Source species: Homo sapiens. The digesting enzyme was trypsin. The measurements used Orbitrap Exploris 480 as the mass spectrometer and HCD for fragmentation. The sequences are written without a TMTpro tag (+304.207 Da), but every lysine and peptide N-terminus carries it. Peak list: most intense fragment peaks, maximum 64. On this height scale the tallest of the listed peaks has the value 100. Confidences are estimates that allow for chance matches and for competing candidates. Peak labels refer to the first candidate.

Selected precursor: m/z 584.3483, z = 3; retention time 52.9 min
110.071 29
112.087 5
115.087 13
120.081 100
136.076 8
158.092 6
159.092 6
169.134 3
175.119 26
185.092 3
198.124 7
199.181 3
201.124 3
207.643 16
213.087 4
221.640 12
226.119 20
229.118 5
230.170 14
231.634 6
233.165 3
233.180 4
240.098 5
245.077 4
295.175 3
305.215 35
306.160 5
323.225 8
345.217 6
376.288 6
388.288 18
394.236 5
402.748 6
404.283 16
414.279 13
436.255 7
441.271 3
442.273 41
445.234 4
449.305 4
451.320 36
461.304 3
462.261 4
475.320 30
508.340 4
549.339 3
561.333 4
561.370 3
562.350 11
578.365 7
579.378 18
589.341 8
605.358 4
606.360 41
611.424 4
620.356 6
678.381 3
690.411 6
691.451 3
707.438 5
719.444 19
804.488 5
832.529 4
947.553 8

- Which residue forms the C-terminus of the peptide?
  Residue: lysine (K).

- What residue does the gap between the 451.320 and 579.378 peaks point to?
  With a residue mass of 128.059, glutamine (Q) matches the gap of 128.058.

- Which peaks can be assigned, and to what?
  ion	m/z
y_1 +K	451.320
y_2 +Q	579.378
y_3 +Q	707.438
y_4 +P	804.488
y_4++	402.748
b_1 +V	404.283
b_2 +A	475.320
b_3 +M	606.360
b_4 +I	719.444
b_5 +L	832.529
b_6 +D	947.553
y_2-H2O	561.370
y_2-NH3	562.350
y_3-NH3	690.411
y_4-NH3++	394.236
a_1	376.288
a_3	578.365
a_4	691.451
cleaved tag	305.215

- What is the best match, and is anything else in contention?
  VAMILDPQQK 0.99

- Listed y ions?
  y1, y2, y3 and y4.